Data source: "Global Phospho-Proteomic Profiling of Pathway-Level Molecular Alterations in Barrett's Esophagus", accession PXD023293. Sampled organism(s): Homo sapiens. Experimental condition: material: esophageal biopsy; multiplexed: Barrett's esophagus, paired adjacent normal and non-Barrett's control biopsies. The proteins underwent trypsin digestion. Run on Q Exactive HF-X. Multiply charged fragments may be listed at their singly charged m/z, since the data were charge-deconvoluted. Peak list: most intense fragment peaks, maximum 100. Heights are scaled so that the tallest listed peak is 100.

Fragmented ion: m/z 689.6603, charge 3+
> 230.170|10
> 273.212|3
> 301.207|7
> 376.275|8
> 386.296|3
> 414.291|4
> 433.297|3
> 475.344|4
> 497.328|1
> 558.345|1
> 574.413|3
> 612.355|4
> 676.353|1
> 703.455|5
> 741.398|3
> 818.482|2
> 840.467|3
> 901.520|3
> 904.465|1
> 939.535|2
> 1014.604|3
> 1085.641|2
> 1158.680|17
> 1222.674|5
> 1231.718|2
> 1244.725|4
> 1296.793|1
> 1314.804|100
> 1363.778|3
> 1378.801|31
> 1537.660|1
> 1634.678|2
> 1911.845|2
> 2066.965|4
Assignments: y1 +K(tmt) (376.28), y2 +G (433.30), b12 (1634.68), y4-NH3 (676.35), parent (2066.97), cleaved tag (230.17)
Suggested sequence: (tmt)-SMAMSEDFVM(ox)EMGK(tmt) (prob. 20%) or (tmt)-SMAM(ox)SEDFVMEMGK(tmt) (prob. 20%) or (tmt)-SM(ox)AMSEDFVMEMGK(tmt) (prob. 15%)